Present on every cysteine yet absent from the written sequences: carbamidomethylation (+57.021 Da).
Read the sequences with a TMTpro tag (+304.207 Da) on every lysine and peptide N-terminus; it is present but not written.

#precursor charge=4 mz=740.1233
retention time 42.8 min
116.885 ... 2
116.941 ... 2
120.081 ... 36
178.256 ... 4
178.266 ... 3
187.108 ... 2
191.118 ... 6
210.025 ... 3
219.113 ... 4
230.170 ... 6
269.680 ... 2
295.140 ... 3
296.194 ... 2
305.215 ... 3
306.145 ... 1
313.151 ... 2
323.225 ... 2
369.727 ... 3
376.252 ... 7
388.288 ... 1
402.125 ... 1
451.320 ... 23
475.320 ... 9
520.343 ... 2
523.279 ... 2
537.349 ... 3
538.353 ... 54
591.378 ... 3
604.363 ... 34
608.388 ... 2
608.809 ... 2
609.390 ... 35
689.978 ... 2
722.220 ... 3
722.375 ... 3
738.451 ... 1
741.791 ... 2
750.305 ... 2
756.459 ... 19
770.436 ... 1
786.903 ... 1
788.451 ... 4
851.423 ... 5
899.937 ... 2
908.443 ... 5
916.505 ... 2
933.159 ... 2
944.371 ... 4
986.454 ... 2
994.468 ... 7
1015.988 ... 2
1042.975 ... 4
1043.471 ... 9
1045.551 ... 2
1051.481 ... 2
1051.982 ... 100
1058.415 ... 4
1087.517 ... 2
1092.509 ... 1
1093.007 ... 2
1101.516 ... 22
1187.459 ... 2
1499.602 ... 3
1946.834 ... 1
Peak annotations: 451.320 [y1]; 538.353 [y2]; 269.680 [y2²⁺]; 609.390 [y3]; 756.459 [y4]; 376.252 [b1]; 475.320 [b2]; 604.363 [b3]; 788.451 [b5]; 916.505 [b6]; 1045.551 [b7]; 722.375 [b11²⁺]; 786.903 [b12²⁺]; 851.423 [b13²⁺]; 908.443 [b14²⁺]; 994.468 [b16²⁺]; 1051.982 [b17²⁺]; 1101.516 [b18²⁺]; 520.343 [y2-H2O]; 591.378 [y3-H2O]; 296.194 [y3-H2O²⁺]; 738.451 [y4-H2O]; 369.727 [y4-H2O²⁺]; 770.436 [b5-H2O]; 1042.975 [b17-H2O²⁺]; 1043.471 [b17-NH3²⁺]; 1092.509 [b18-H2O²⁺]; 1093.007 [b18-NH3²⁺]; 191.118 [internal FA-CO]; 219.113 [internal FA]; 295.140 [internal PSQ-H2O]; 306.145 [internal FAS]; 313.151 [internal PSQ]; 402.125 [internal NGDD]; 120.081 [imm(F)]; 305.215 [tag ion]
Interpretation: AVEPSQENGAREENGDDVFASK
Confidence: 99%
PTMs: only the fixed ones; Elemental formula: C112[13C]14H199N31[15N]4O46; Theoretical neutral mass: 2956.4660 Da; Cleavages seen: 16 of 21; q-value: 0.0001; Species: Mus musculus; Order taken from the database: P4-S5, N8-R11, G15-D16

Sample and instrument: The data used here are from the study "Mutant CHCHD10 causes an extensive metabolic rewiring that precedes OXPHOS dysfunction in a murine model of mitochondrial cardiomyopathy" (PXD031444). The sample analysed here came from Mus musculus. Recorded for this sample: material: heart. Proteolytic enzyme: trypsin. These are HCD spectra acquired on Orbitrap Fusion Lumos.